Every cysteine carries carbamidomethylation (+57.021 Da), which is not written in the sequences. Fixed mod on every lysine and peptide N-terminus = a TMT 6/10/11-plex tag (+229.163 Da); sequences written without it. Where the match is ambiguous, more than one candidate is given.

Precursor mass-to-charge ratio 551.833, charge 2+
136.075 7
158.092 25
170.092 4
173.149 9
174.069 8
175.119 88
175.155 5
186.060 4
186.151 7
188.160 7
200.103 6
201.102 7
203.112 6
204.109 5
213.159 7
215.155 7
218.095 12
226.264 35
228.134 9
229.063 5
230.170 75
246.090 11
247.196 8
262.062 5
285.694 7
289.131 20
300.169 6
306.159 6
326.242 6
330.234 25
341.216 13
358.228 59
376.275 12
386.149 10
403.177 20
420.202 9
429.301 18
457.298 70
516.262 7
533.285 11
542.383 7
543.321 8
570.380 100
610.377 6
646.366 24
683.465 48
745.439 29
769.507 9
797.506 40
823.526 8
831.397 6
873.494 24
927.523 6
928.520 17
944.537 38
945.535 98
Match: QVLLNMR
Certainty: almost certain
Modifications: only the fixed ones; Cleavages seen: 6 of 6; Protein match: Tyrosine-protein phosphatase non-receptor type 2 (PTPN2, P17706); Residues: 246-252; Protein's organism: Homo sapiens; Neutral mass: 1101.651 Da
Annotation: y1-NH3 158.092, y1 175.119, int. VL 213.159, int. NM-CO 218.095, int. LN 228.134, tag ion 230.170, int. NM 246.090, y2-NH3 289.131, y2 306.159, int. VLL 326.242, a1 330.234, int. LLN 341.216, b1 358.228, y3-NH3 403.177, y3 420.202, a2 429.301, b2 457.298, y4-NH3 516.262, y4 533.285, a3 542.383, precursor-NH3 2+ 543.321, b3 570.380, y5 646.366, b4 683.465, y6 745.439, a5 769.507, b5 797.506

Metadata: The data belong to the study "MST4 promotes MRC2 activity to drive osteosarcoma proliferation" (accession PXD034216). organism=Homo sapiens. The sample: strain: SaOS-2; material: osteosarcoma cells; tmt mix: MST4 overexpression and empty vector control, three replicates each. Digestion enzyme: trypsin. The spectra come from Orbitrap Fusion, and fragmentation was by HCD.